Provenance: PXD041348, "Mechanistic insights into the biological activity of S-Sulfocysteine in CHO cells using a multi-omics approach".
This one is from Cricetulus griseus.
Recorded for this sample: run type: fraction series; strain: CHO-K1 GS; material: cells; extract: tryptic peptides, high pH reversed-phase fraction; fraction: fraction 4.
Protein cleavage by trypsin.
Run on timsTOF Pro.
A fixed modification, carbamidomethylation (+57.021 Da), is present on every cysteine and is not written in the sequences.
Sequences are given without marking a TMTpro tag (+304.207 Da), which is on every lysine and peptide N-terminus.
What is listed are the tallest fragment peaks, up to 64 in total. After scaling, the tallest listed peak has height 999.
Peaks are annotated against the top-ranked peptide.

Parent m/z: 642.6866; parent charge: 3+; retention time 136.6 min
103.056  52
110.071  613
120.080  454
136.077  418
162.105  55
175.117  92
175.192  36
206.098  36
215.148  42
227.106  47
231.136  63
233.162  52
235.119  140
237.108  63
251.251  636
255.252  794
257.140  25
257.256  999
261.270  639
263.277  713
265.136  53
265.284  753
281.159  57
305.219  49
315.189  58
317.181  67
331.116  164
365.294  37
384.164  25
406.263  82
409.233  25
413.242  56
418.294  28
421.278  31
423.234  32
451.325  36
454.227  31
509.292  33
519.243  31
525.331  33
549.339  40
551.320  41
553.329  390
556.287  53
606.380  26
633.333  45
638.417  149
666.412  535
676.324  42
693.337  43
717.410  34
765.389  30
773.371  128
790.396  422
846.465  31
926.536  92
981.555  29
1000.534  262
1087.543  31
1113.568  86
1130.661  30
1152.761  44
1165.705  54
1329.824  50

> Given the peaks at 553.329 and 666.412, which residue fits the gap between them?
A difference of 113.083 is observed; it matches leucine or isoleucine (L/I), residue mass 113.084.

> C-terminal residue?
It is arginine (R).

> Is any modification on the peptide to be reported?
None.

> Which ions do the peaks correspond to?
175.117: y1 +R, 556.287: y4 +FAY, 693.337: y5 +H, 790.396: y6 +P, 1000.534: y8 +PL, 406.263: b1 +T, 553.329: b2 +F, 666.412: b3 +I, 926.536: b5 +PY, 676.324: y5-NH3, 773.371: y6-NH3, 525.331: a2, 638.417: a3, 110.071: immonium H, 120.080: immonium F, 136.077: immonium Y

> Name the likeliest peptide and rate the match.
TFIPYPLPHFAYR - confident, 99%

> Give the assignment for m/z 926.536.
Peak at m/z 926.536, assigned b5: the first 5 residues (TFIPY), charge 1+.